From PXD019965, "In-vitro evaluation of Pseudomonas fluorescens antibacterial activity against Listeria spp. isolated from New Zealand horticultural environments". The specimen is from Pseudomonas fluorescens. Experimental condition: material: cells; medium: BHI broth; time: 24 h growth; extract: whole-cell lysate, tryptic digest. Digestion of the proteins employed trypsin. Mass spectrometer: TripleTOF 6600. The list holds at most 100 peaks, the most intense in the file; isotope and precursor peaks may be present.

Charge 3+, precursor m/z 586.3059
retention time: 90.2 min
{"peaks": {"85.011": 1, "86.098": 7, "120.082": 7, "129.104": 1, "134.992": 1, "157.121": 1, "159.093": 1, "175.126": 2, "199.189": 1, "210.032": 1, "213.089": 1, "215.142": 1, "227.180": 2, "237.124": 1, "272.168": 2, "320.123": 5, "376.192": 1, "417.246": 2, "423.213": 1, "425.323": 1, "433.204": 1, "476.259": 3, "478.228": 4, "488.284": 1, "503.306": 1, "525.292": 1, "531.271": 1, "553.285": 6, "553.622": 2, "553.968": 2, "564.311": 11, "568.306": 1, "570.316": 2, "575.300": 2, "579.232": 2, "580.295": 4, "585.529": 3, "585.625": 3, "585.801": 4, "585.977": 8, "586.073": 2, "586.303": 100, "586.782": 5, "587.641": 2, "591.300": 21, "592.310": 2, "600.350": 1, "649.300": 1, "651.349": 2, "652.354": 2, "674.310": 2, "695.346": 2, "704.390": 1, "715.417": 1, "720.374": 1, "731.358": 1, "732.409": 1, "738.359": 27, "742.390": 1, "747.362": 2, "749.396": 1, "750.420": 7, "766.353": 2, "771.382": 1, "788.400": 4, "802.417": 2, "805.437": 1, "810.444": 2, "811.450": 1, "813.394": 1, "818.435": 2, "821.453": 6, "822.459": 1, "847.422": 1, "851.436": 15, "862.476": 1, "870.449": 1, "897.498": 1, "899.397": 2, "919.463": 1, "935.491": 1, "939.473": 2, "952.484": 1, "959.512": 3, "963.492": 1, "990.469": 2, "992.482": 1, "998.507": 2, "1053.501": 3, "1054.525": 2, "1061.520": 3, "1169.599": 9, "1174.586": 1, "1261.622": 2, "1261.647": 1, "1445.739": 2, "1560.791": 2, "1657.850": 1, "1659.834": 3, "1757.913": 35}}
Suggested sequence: VPDALSLAAMHYLAER (prob. 90%)
Modifications: none; Calculated mass: 1755.8978 Da; Mass error: -1.1 ppm; Backbone bonds with an ion: 11 of 15; Neutral mass: 1755.896 Da
What each peak is:
86.098  L/I immonium
488.284  y4
531.271  y9²⁺
553.285  y15³⁺
553.622  y15³⁺ iso1
580.295  parent-H2O³⁺
651.349  y5
771.382  y6-NH3
788.400  y6
919.463  y7
990.469  y8
1061.520  y9
1174.586  y10
1261.647  y11
1445.739  y13
1560.791  y14
1657.850  y15